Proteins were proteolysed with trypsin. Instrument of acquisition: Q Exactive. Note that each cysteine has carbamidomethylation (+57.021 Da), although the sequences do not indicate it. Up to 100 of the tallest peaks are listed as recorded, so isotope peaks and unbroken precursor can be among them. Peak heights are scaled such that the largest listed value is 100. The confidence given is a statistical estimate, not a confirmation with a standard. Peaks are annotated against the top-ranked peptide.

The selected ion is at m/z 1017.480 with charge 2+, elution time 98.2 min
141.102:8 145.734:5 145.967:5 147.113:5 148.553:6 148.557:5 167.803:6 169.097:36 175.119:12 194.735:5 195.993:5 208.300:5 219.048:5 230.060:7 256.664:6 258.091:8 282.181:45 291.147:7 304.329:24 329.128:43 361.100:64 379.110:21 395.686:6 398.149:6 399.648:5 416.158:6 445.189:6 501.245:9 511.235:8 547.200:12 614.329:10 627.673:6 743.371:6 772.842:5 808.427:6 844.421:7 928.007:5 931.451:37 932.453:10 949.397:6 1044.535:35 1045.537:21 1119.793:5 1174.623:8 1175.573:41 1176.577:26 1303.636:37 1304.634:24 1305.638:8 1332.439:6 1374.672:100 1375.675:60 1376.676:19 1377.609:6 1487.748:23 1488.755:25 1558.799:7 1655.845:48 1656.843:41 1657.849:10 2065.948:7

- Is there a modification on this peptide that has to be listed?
  No modifications to list.

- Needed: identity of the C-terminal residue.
  Arginine, written R.

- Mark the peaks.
  - y(11), 1374.67
- b(3)-H2O, 361.10
- y(11) isotope, 1375.68
- y(14), 1655.85
- internal PAI, 282.18
- internal CPA, 329.13
- y(9), 1175.57
- y(14) isotope, 1656.84
- y(10), 1303.64
- y(7), 931.45
- internal PA, 169.10
- y(8), 1044.54
- y(9) isotope, 1176.58
- y(12) isotope, 1488.76
- y(10) isotope, 1304.63
- y(12), 1487.75
- y(8) isotope, 1045.54
- b(3), 379.11
- y(11) 2nd isotope, 1376.68
- b(5), 547.20
- y(1), 175.12
- y(14) 2nd isotope, 1657.85
- y(7) isotope, 932.45
- y(4), 614.33
- y(3), 501.25
- internal CP, 258.09
- internal PA-CO, 141.10
- y(10) 2nd isotope, 1305.64
- y(6), 844.42
- y(13), 1558.80
- y(5), 743.37
- internal SCPA, 416.16

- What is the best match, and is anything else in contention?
  - MSCPAIAQMLSTELYYR | 0.99

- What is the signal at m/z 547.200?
  m/z 547.200 represents b(5), namely the first 5 residues (MSCPA), charge 1+.

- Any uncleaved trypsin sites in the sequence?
  Count: 0.

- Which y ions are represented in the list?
  y1, y3, y4, y5, y6, y7, y8, y9, y10, y11, y12, y13 and y14.

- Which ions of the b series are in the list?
  b3 and b5.